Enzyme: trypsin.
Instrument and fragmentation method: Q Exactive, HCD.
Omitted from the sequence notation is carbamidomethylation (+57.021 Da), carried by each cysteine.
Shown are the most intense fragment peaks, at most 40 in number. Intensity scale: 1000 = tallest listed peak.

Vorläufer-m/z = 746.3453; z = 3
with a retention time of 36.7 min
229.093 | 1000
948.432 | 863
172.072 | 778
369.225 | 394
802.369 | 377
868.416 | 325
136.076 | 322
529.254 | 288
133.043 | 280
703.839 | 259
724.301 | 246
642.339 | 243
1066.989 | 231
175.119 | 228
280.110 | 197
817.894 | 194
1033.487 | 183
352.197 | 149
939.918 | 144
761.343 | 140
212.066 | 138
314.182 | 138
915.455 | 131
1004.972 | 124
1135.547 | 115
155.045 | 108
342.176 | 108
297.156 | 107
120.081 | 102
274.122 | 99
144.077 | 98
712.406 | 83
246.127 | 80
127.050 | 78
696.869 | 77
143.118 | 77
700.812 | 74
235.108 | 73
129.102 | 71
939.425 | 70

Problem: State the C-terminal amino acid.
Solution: That is arginine (R).

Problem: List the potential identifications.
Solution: NGGICTIDRDGYLCLCPPR 99%

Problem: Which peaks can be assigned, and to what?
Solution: immonium C(cam) (133.043), immonium Y (136.076), a2 (144.077), b2-NH3 (155.045), b2 (172.072), y1 (175.119), b3-NH3 (212.066), b3 (229.093), internal-IC-CO (246.127), internal-IC (274.122), a4 (314.182), b4 (342.176), y3-NH3 (352.197), y3 (369.225), y4 (529.254), y5 (642.339), y11 2+ (703.839), y12 2+ (761.343), y6 (802.369), y13 2+ (817.894), y14 2+ (868.416), y7 (915.455), y15-H2O 2+ (939.425), y15-NH3 2+ (939.918), y15 2+ (948.432), y16 2+ (1004.972), y17 2+ (1033.487), y9 (1135.547)

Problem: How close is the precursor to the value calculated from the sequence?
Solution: m/z (calc) = 746.3469; error = -2.1 ppm.

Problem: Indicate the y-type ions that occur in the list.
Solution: y1, y3, y4, y5, y6, y7, y9, y11, y12, y13, y14, y15, y16 and y17.

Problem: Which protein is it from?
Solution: Coagulation factor IX (FA9, C0HAI5), residues 99 to 117; the same sequence is also encoded elsewhere (other genes: 1).